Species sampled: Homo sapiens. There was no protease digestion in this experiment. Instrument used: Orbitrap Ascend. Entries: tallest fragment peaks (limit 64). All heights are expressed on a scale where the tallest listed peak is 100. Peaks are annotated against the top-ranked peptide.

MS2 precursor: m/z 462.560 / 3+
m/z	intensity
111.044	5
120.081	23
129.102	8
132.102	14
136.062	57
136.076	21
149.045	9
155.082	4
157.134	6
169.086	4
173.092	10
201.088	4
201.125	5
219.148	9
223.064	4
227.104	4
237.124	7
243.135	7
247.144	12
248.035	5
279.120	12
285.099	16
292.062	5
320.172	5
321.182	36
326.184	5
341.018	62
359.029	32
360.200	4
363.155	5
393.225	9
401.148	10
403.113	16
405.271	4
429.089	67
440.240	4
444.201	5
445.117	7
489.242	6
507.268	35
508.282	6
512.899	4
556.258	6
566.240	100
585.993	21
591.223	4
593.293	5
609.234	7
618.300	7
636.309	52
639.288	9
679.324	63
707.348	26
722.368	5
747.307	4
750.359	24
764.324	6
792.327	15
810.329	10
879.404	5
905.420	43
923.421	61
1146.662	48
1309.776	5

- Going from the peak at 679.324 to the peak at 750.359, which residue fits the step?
  The spacing comes out at 71.035. That corresponds to alanine (A), residue mass 71.037.

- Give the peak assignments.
  393.225 (y3+ +ARF), 507.268 (y4+ +N), 636.309 (y5+ +E), 707.348 (y6+ +A), 320.172 (b2+ +RY), 566.240 (b4+ +MD), 679.324 (b5+ +L), 750.359 (b6+ +A), 879.404 (b7+ +E), 618.300 (y5-H2O+), 722.368 (a6+), 120.081 (immonium F), 136.076 (immonium Y)

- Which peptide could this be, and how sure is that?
  RYMDLAENARF
Reliability: secure, 99%